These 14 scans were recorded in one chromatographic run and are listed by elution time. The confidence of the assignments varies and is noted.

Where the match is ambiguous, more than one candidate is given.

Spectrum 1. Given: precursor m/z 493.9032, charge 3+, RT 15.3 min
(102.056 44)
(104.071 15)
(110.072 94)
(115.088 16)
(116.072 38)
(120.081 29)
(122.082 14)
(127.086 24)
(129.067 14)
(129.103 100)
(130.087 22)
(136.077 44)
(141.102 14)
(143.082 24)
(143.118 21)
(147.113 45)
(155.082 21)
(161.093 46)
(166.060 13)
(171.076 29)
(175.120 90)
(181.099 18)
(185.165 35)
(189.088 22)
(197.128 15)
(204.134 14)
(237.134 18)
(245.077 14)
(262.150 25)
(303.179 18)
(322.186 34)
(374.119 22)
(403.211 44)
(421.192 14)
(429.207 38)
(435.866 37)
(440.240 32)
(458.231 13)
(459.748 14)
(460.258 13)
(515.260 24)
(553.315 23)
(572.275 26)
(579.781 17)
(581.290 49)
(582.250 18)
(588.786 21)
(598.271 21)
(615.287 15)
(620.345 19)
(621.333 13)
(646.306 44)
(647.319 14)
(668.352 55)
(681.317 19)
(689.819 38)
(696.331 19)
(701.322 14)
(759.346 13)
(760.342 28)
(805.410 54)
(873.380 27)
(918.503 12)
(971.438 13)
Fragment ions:
y(1)+ 175.120
y(2)+ 303.179
y(3)+ 440.240
y(4)+ 553.315
y(5)+ 668.352
y(6)+ 805.410
y(6)++ 403.211
y(7)+ 918.503
y(7)++ 459.748
y(9)++ 588.786
y(10)++ 646.306
y(11)++ 689.819
b(2)+ 189.088
y(8)-H2O++ 515.260
y(9)-H2O++ 579.781
y(11)-NH3++ 681.317
b(2)-H2O+ 171.076
a(2)+ 161.093
int(DEE) 374.119
E immonium 102.056
H immonium 110.072
Top hit: TSDEEIHDLHQR (confident, 99%)
Monoisotopic mass: 1478.6750 Da
Error: +8.6 ppm
Residues the ladder does not order: none

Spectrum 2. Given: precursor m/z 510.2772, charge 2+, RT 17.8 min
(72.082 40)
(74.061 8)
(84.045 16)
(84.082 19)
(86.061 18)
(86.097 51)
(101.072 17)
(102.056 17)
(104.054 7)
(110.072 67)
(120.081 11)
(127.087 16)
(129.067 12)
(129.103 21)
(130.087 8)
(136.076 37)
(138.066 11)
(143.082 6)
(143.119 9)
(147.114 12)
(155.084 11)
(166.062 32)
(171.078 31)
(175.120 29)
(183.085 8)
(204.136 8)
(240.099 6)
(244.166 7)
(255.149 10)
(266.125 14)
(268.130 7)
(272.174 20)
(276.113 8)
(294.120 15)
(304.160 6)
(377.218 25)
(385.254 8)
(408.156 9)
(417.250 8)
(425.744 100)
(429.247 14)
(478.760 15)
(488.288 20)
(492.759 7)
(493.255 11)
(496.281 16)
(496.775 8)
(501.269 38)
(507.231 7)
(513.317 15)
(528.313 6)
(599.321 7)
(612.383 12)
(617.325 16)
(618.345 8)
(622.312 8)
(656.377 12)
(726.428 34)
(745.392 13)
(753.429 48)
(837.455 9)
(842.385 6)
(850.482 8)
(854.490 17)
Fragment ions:
y(1)+ 175.120
y(2)+ 272.174
y(3)+ 385.254
y(4)+ 513.317
y(5)+ 612.383
y(6)+ 726.428
y(7)+ 854.490
b(1)+ 166.062
b(2)+ 294.120
b(3)+ 408.156
b(4)+ 507.231
y(2)-NH3+ 255.149
y(4)-NH3+ 496.281
y(7)-NH3+ 837.455
b(2)-H2O+ 276.113
a(1)+ 138.066
a(2)+ 266.125
p-H2O++ 501.269
V immonium 72.082
Q-NH3 immonium 84.045
L/I immonium 86.097
Q immonium 101.072
H immonium 110.072
Top hit: [+27.9949]-HQNVQLPR (probable, 90%)
Monoisotopic mass: 1018.5308 Da
Error: +8.8 ppm
Residues the ladder does not order: none

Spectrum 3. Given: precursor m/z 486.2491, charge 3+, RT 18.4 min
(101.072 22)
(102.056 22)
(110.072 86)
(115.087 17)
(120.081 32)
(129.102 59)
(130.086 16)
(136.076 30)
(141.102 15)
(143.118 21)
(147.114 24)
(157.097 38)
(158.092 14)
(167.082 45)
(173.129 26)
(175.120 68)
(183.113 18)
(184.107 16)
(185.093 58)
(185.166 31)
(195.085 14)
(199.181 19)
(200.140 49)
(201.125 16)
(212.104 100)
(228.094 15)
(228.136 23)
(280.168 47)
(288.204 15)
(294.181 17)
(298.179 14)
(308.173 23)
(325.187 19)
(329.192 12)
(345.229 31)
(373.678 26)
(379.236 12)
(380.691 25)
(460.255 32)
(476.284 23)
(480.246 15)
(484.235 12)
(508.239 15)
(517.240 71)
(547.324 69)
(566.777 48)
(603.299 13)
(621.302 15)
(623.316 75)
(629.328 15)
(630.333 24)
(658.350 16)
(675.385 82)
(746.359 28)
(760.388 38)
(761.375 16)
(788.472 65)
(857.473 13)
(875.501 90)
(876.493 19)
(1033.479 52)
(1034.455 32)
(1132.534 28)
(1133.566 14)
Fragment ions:
y(1)+ 175.120
y(3)+ 345.229
y(4)+ 460.255
y(5)+ 623.316
y(6)+ 760.388
y(6)++ 380.691
y(9)+ 1033.479
y(9)++ 517.240
y(10)+ 1132.534
y(10)++ 566.777
b(2)+ 212.104
b(3)+ 325.187
y(1)-NH3+ 158.092
y(9)-H2O++ 508.239
a(2)+ 184.107
p-H2O+++ 480.246
E immonium 102.056
H immonium 110.072
Y immonium 136.076
Top hit: PNIVGSEHYDVAR (confident, 99%)
Monoisotopic mass: 1455.7106 Da
Error: +10.2 ppm
Residues the ladder does not order: P1-N2, G5-E7, V11-A12

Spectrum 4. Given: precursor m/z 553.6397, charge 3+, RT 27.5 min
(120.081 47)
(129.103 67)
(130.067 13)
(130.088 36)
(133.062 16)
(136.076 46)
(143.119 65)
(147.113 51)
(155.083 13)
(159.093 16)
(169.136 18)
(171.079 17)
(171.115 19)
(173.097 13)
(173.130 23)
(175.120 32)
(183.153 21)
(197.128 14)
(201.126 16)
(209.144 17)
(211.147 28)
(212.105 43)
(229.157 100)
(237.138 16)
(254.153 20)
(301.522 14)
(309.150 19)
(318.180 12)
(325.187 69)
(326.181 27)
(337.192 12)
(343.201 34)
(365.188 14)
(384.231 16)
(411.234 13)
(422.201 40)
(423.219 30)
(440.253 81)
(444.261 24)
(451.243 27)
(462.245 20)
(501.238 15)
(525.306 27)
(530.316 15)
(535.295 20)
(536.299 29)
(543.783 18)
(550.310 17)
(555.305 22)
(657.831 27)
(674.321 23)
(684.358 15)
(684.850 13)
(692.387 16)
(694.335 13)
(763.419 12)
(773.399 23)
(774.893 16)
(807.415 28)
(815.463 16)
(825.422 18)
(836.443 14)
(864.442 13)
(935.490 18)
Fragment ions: no assignments
Top hit: not identified

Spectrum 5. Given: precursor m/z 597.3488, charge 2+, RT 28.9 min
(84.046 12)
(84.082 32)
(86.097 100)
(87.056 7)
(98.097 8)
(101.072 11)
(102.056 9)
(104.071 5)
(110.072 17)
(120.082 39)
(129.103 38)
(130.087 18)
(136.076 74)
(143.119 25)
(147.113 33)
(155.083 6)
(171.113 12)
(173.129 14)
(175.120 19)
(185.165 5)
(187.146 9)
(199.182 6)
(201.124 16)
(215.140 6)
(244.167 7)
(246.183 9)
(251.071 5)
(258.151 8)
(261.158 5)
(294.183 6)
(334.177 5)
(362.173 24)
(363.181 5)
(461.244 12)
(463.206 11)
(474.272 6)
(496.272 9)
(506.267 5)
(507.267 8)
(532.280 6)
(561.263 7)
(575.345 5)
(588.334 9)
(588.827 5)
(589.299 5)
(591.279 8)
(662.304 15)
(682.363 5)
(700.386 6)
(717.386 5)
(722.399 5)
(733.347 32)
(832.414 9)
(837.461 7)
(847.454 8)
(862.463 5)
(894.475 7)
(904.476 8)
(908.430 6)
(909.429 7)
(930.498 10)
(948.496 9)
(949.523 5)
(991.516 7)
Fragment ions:
y(1)+ 147.113
y(2)+ 246.183
y(7)+ 837.461
b(6)+ 700.386
b(7)+ 847.454
b(8)+ 948.496
y(1)-H2O+ 129.103
y(1)-NH3+ 130.087
b(8)-H2O+ 930.498
p-H2O++ 588.334
p-NH3++ 588.827
E-H2O immonium 84.046
K-NH3 immonium 84.082
L/I immonium 86.097
E immonium 102.056
F immonium 120.082
Top hit: K[+14.0157]DVLETFTVK (likely, 65%); alternatively another sequence or form (unlikely, 35%)

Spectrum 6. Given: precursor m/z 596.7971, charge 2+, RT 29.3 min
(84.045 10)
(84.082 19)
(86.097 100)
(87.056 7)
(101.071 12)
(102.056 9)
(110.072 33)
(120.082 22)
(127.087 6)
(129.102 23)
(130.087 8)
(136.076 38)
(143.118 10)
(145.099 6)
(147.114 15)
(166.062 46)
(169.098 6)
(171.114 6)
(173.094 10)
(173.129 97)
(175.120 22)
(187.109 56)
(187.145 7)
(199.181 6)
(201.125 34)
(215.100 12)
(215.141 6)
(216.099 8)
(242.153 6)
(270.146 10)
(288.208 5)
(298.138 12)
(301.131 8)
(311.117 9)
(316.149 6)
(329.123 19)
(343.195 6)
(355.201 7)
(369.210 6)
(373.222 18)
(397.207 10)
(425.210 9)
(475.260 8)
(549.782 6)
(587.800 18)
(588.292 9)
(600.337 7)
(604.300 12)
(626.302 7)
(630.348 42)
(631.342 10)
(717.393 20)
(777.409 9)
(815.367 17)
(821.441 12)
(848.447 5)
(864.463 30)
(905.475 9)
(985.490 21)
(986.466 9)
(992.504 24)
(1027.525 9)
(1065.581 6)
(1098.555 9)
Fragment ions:
y(1)+ 175.120
y(4)+ 475.260
y(5)+ 604.300
y(6)+ 717.393
y(7)+ 864.463
y(8)+ 1027.525
b(1)+ 166.062
b(2)+ 329.123
b(2)-H2O+ 311.117
a(2)+ 301.131
E-H2O immonium 84.045
L/I immonium 86.097
N immonium 87.056
E immonium 102.056
H immonium 110.072
F immonium 120.082
Y immonium 136.076
Top hit: [+27.9949]-HYFIEVNSR (probable, 85%); alternatively another sequence or form (unlikely, 15%)
Monoisotopic mass: 1191.5673 Da
Error: +10.4 ppm
Residues the ladder does not order: V6-S8

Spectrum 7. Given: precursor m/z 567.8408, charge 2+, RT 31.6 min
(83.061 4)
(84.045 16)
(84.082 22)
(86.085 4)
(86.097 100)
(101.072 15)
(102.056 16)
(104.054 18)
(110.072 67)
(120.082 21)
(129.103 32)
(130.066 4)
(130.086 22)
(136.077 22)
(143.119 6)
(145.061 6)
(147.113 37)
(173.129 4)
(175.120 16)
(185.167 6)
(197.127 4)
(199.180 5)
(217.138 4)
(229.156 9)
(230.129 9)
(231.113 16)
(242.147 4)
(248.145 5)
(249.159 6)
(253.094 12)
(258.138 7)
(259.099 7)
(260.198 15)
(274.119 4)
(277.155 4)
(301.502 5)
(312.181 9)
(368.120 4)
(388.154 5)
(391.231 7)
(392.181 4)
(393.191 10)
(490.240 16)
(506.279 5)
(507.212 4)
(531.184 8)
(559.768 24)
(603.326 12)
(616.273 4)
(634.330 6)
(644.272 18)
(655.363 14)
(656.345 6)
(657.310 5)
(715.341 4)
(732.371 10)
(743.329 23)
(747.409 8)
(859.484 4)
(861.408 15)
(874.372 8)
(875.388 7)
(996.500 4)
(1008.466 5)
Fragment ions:
y(1)+ 147.113
b(3)+ 393.191
b(4)+ 506.279
b(5)+ 634.330
b(6)+ 747.409
y(1)-H2O+ 129.103
y(1)-NH3+ 130.086
Q-NH3 immonium 84.045
K-NH3 immonium 84.082
L/I immonium 86.097
Q immonium 101.072
H immonium 110.072
Top hit: [+27.9949]-VQHIQLLQK (unlikely, 30%); alternatively another sequence or form (likely, 70%)

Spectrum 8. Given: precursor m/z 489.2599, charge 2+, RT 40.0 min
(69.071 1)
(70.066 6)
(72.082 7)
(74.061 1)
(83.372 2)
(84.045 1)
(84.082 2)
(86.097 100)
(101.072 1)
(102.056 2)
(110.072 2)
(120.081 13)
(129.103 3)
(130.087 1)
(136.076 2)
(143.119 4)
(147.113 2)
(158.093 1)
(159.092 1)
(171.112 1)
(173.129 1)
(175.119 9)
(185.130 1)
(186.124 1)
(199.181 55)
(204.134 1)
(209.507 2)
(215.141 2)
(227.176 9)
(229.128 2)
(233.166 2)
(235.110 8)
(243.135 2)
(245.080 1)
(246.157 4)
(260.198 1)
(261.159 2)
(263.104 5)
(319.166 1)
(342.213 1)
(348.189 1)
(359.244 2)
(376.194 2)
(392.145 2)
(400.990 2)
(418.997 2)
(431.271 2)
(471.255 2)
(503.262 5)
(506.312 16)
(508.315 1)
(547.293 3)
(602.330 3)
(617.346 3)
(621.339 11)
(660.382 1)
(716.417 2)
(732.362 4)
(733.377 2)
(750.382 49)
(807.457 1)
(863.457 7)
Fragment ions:
y(1)+ 175.119
y(2)+ 246.157
y(5)+ 503.262
y(6)+ 602.330
b(2)+ 263.104
b(3)+ 376.194
b(7)+ 732.362
y(1)-NH3+ 158.093
y(2)-NH3+ 229.128
a(2)+ 235.110
V immonium 72.082
E-H2O immonium 84.045
L/I immonium 86.097
E immonium 102.056
F immonium 120.081
Top hit: [+27.9949]-SFLVGEAAR (unlikely, 25%); alternatively another sequence or form (likely, 75%)

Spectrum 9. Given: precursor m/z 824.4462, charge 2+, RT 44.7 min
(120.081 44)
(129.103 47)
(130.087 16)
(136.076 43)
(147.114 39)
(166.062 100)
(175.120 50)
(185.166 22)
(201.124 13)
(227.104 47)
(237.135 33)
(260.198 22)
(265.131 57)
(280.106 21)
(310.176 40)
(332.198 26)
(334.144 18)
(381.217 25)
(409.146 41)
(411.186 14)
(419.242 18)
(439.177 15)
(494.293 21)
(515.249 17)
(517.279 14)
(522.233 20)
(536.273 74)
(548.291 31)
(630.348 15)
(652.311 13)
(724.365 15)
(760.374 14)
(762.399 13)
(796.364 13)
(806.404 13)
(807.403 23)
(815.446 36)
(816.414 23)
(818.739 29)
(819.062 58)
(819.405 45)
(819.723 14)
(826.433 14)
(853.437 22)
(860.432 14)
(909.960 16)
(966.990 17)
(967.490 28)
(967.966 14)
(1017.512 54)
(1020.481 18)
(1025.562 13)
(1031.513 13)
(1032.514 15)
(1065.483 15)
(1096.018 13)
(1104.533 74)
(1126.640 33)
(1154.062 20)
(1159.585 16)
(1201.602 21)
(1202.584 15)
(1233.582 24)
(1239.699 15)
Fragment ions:
y(1)+ 147.114
y(2)+ 260.198
b(1)+ 166.062
b(2)+ 280.106
b(3)+ 409.146
b(4)+ 522.233
y(1)-H2O+ 129.103
y(1)-NH3+ 130.087
p-H2O++ 815.446
Top hit: [+27.9949]-HNELTGDNVGPLILK (possible, 40%); alternatively another sequence or form (possible, 60%)

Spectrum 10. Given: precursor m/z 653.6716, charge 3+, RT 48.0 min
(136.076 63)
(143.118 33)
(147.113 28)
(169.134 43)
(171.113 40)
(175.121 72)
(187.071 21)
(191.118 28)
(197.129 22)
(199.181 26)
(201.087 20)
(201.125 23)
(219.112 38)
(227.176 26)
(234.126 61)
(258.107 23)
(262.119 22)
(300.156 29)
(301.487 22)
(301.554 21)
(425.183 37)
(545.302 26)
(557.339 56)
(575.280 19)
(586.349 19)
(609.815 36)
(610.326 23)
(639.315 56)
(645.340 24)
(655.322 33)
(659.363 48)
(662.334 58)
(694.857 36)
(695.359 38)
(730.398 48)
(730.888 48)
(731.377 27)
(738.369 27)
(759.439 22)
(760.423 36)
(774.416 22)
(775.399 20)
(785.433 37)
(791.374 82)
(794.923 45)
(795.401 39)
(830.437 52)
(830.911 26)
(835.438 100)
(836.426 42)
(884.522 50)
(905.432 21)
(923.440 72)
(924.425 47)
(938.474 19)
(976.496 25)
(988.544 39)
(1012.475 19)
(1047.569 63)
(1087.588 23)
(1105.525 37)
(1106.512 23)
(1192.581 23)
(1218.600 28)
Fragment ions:
y(1)+ 175.121
y(5)+ 575.280
y(7)+ 774.416
y(9)+ 976.496
y(10)+ 1105.525
y(11)+ 1218.600
y(11)++ 609.815
y(13)++ 694.857
y(16)++ 830.437
y(18)++ 923.440
b(2)+ 171.113
b(3)+ 300.156
a(2)+ 143.118
int(GEA) 258.107
y(13)++ 13C 695.359
Top hit: IGEAEAAVIEAMGK[+14.0157]AEAER (probable, 85%); alternatively another sequence or form (unlikely, 15%)
Monoisotopic mass: 1957.9779 Da
Error: +7.7 ppm
Residues the ladder does not order: A4-A6, A7-V8, A11-M12, G13-K14, A15-E18

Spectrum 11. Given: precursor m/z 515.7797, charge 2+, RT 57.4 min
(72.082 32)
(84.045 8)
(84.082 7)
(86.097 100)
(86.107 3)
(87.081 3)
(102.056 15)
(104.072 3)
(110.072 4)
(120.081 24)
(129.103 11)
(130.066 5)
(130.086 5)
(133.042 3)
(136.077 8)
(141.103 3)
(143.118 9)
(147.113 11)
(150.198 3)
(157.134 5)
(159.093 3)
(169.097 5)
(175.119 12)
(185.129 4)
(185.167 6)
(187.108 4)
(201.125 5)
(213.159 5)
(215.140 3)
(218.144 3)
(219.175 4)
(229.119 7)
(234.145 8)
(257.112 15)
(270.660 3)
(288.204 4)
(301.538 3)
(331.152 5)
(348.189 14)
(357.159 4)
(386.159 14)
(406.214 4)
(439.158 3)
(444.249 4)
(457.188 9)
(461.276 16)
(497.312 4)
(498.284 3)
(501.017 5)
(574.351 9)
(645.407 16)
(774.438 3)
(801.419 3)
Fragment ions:
y(1)+ 147.113
y(2)+ 234.145
y(3)+ 348.189
y(4)+ 461.276
y(5)+ 574.351
y(7)+ 774.438
b(2)+ 257.112
b(3)+ 386.159
b(4)+ 457.188
y(1)-H2O+ 129.103
y(1)-NH3+ 130.086
y(4)-NH3+ 444.249
a(2)+ 229.119
int(AL-CO) 157.134
int(AL) 185.129
E-H2O immonium 84.045
K-NH3 immonium 84.082
L/I immonium 86.097
E immonium 102.056
Top hit: [+27.9949]-DLEALLNSK (probable, 90%)
Monoisotopic mass: 1029.5342 Da
Error: +10.3 ppm
Residues the ladder does not order: D1-L2

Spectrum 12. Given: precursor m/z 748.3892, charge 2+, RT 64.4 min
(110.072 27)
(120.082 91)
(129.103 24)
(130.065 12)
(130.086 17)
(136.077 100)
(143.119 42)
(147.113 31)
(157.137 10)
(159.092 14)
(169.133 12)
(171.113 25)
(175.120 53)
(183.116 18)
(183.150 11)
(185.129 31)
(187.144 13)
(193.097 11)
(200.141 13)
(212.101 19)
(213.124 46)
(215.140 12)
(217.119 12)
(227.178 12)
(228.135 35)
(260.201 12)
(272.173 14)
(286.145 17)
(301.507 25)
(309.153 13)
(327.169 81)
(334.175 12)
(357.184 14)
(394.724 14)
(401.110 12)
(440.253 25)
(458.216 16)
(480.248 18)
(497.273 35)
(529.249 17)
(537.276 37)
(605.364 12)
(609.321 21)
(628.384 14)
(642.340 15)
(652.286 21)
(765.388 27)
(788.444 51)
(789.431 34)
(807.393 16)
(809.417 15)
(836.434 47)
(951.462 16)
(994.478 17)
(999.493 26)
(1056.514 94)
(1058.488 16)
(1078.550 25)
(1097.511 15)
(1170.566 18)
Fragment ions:
y(1)+ 175.120
y(4)+ 537.276
y(6)+ 765.388
y(7)+ 836.434
y(8)+ 999.493
y(9)+ 1056.514
b(2)+ 213.124
b(3)+ 327.169
b(4)+ 440.253
b(5)+ 497.273
y(3)-NH3+ 357.184
b(3)-H2O+ 309.153
b(5)-NH3+ 480.248
a(2)+ 185.129
int(LG-CO) 143.119
int(LG) 171.113
int(LN-CO) 200.141
int(LN) 228.135
int(LGY) 334.175
Y immonium 136.077
Top hit: [+27.9949]-ALNLGYALDYAQR (probable, 85%); alternatively another sequence or form (unlikely, 15%)
Monoisotopic mass: 1494.7467 Da
Error: +11.5 ppm
Residues the ladder does not order: A1-L2, L8-D9, Y10-Q12

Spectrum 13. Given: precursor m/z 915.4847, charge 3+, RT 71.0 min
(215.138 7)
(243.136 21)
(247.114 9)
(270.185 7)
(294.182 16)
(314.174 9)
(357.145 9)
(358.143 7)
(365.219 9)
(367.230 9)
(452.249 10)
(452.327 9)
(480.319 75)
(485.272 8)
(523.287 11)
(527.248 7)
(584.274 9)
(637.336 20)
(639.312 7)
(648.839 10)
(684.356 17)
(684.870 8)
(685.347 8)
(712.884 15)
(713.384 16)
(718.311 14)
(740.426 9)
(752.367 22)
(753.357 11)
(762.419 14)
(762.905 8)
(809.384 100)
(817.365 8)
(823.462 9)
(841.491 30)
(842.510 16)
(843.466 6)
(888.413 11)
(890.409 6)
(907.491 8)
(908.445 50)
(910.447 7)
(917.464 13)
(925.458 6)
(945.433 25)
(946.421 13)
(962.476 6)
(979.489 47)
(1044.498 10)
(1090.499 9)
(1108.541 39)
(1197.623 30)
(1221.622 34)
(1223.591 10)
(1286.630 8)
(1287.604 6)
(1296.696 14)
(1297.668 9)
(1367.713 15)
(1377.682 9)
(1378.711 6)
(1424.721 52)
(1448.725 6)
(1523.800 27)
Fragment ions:
y(2)+ 294.182
y(3)+ 365.219
y(4)+ 452.249
y(5)+ 523.287
y(6)+ 637.336
y(7)+ 752.367
y(8)+ 809.384
y(9)+ 908.445
y(10)+ 979.489
y(11)+ 1108.541
y(12)+ 1221.622
y(14)+ 1377.682
y(15)+ 1448.725
b(3)+ 367.230
b(4)+ 480.319
b(6)+ 740.426
b(7)+ 841.491
b(11)+ 1197.623
b(12)+ 1296.696
b(12)++ 648.839
b(13)+ 1367.713
b(13)++ 684.356
b(14)+ 1424.721
b(14)++ 712.884
b(15)+ 1523.800
b(15)++ 762.419
y(10)-NH3+ 962.476
y(11)-H2O+ 1090.499
b(7)-H2O+ 823.462
a(4)+ 452.327
int(IE-CO) 215.138
int(IE) 243.136
int(IEA) 314.174
int(PGSDVA) 527.248
b(14)++ 13C 713.384
Top hit: [+27.9949]-KPLLPYTPGSDVAGVIEAVGDNASAFK (likely, 75%); alternatively another sequence or form (unlikely, 25%)

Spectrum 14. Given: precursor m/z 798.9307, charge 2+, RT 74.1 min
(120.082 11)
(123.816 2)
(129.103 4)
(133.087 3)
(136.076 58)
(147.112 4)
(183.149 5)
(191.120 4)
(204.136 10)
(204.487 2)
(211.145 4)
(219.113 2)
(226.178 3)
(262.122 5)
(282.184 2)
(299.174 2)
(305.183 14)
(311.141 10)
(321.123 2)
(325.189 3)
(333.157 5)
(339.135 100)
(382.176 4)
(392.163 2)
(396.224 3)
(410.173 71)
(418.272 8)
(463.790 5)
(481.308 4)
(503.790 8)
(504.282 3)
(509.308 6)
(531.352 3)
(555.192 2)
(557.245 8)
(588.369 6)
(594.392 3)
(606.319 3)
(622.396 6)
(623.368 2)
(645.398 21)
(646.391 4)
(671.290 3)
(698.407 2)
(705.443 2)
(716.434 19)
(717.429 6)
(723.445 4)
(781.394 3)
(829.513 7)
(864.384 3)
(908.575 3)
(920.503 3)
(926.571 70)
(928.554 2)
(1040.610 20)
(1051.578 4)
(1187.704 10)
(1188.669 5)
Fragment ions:
y(1)+ 147.112
y(2)+ 204.136
y(3)+ 305.183
y(4)+ 418.272
y(5)+ 531.352
y(6)+ 588.369
y(7)+ 645.398
y(8)+ 716.434
y(9)+ 829.513
y(10)+ 926.571
y(10)++ 463.790
y(11)+ 1040.610
b(2)+ 339.135
b(3)+ 410.173
b(4)+ 557.245
b(5)+ 671.290
y(1)-H2O+ 129.103
b(2)-H2O+ 321.123
b(3)-H2O+ 392.163
b(7)-NH3+ 864.384
a(2)+ 311.141
a(3)+ 382.176
int(PL-CO) 183.149
int(AF-CO) 191.120
int(PL) 211.145
int(AF) 219.113
int(FN) 262.122
int(PLA) 282.184
int(LAGG) 299.174
int(NPL) 325.189
int(AFN) 333.157
int(NPLA) 396.224
int(PLAGGL) 509.308
F immonium 120.082
Y immonium 136.076
Top hit: [+27.9949]-FYAFNPLAGGLLTGK (probable, 85%); alternatively another sequence or form (unlikely, 15%)
Monoisotopic mass: 1595.8348 Da
Error: +7.6 ppm
Residues the ladder does not order: F1-Y2

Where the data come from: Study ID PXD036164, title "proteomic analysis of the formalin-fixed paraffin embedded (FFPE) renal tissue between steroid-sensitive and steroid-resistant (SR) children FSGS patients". The biological material was derived from Homo sapiens. Conditions of this sample: material: kidney biopsy, formalin-fixed paraffin-embedded; clinical group: focal segmental glomerulosclerosis (children). Peptides were generated by digestion with trypsin. Instrument: Q Exactive HF; fragmentation: HCD.